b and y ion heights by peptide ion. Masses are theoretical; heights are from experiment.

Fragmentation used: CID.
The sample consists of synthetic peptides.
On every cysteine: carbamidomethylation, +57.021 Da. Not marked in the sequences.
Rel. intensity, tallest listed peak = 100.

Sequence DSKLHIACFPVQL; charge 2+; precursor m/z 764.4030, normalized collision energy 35
260.1605	4	y2
359.2289	1	y3
383.2163	1	b7 2+
444.2453	3	b4
456.2816	20	y4
463.2317	2	b8 2+
536.7659	3	b9 2+
542.7841	1	y9 2+
581.3042	7	b5
585.2922	5	b10 2+
599.3260	4	y10 2+
603.3501	13	y5
634.8264	9	b11 2+
663.3735	9	y11 2+
694.3882	21	b6
698.8557	100	b12 2+
706.8896	45	y12 2+
834.4178	15	y7
925.4560	14	b8
947.5019	4	y8
1072.5244	30	b9
1084.5608	7	y9
1169.5771	2	b10
1197.6449	4	y10
1268.6456	19	b11

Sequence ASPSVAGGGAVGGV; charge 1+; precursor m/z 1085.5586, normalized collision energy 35
513.2667	1	b6
516.2776	2	y7
573.2991	14	y8
627.3097	3	b8
644.3362	18	y9
684.3311	5	b9
743.4046	5	y10
755.3682	26	b10
854.4366	81	b11
911.4581	28	b12
927.4894	100	y12
968.4796	21	b13
1014.5214	1	y13

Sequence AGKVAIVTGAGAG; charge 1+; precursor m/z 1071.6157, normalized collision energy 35
427.2664	2	b5
540.3504	11	b6
639.4188	23	b7
645.3566	2	y8
740.4665	22	b8
797.4880	13	b9
868.5251	67	b10
925.5466	29	b11
943.5571	2	y11
996.5837	100	b12

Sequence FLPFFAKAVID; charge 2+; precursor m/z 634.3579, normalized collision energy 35
247.1288	5	y2
261.1598	5	b2
308.6869	2	y6 2+
461.7629	1	b8 2+
504.2816	100	y9 2+
505.2809	14	b4
511.2971	8	b9 2+
545.3293	7	y5
560.8237	4	y10 2+
567.8392	44	b10 2+
616.3665	30	y6
652.3494	2	b5
723.3865	3	b6
763.4349	3	y7
851.4814	2	b7
910.5033	1	y8
922.5186	2	b8
1007.5560	21	y9
1021.5870	16	b9

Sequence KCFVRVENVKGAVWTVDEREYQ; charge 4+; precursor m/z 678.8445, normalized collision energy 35
310.1397	3	y2
460.2446	2	b7 2+
469.7143	3	y7 2+
496.6099	5	b13 3+
517.2660	2	b8 2+
520.2382	3	y8 2+
527.5950	30	y13 3+
558.6364	19	b14 3+
566.8002	7	b9 2+
592.3189	21	b15 3+
595.2834	6	y4
613.2778	9	y9 2+
625.3417	28	b16 3+
630.8477	11	b10 2+
659.3585	3	b11 2+
662.8120	2	y10 2+
663.6840	18	b17 3+
694.8770	6	b12 2+
706.6982	5	b18 3+
724.3260	20	y5
726.8413	2	y12 2+
744.4112	25	b13 2+
758.7319	12	b19 3+
759.7256	4	y19 3+
790.4393	1	b6
808.7484	8	y20 3+
837.4509	15	b14 2+
839.3530	56	y6
840.4230	25	y14 2+
856.1005	100	b21 3+
862.0919	99	y21 3+
887.9747	18	b15 2+
897.4445	7	y15 2+
919.4818	1	b7
937.5089	3	b16 2+
938.4214	26	y7
995.0224	5	b17 2+
1039.4691	16	y8
1132.5931	3	b9
1139.0847	1	y19 2+
1225.5483	4	y9

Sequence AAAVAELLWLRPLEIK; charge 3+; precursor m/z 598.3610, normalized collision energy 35
214.1186	7	b3
260.1969	3	y2
313.1870	10	b4
378.2423	4	y6 2+
384.2242	4	b5
389.2395	2	y3
434.7844	6	y7 2+
502.3235	5	y4
513.2667	9	b6
527.8240	35	y8 2+
584.3661	31	y9 2+
626.3508	4	b7
640.9081	10	y10 2+
646.3797	3	b12 2+
702.9218	2	b13 2+
705.4294	32	y11 2+
739.4349	13	b8
740.9479	72	y12 2+
755.4774	3	y6
767.4431	6	b14 2+
790.4822	44	y13 2+
823.9850	4	b15 2+
826.0007	100	y14 2+
861.5193	3	y15 2+
868.5615	3	y7
925.5142	2	b9
1194.6993	1	b11